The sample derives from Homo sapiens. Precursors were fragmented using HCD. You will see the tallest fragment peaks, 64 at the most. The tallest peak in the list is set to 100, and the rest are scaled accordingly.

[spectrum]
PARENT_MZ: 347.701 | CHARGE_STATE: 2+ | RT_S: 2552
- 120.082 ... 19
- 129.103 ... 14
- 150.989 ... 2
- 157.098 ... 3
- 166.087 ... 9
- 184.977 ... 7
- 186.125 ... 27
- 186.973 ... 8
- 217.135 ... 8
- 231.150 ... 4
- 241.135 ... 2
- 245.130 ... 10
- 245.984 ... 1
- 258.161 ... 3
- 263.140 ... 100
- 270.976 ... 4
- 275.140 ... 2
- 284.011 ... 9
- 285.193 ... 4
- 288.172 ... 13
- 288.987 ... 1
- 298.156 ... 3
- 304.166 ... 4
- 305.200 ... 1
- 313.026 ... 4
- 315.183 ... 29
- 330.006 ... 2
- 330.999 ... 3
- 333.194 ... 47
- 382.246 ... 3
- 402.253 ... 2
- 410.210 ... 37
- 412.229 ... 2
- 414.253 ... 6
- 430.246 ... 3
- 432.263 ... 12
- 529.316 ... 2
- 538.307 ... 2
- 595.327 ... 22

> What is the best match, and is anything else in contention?
VGKFPF
Reliability: 98%

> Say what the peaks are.
120.082 → imm F
129.103 → a2
157.098 → b2
166.087 → y1
186.125 → internal-GK
245.130 → y2-18
263.140 → y2
285.193 → b3
333.194 → internal-GKF
410.210 → y3
414.253 → b4-18
430.246 → internal-GKFP
432.263 → b4
529.316 → b5
538.307 → y4
595.327 → y5

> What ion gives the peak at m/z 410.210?
The peak at m/z 410.210 is y3: the last 3 residues (FPF), charge 1+.

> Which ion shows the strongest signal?
You are looking at y2 at m/z 263.140, which corresponds to the last 2 residues (PF), charge 1+.

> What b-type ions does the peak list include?
b2, b3, b4 and b5.

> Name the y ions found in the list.
y1, y2, y3, y4 and y5.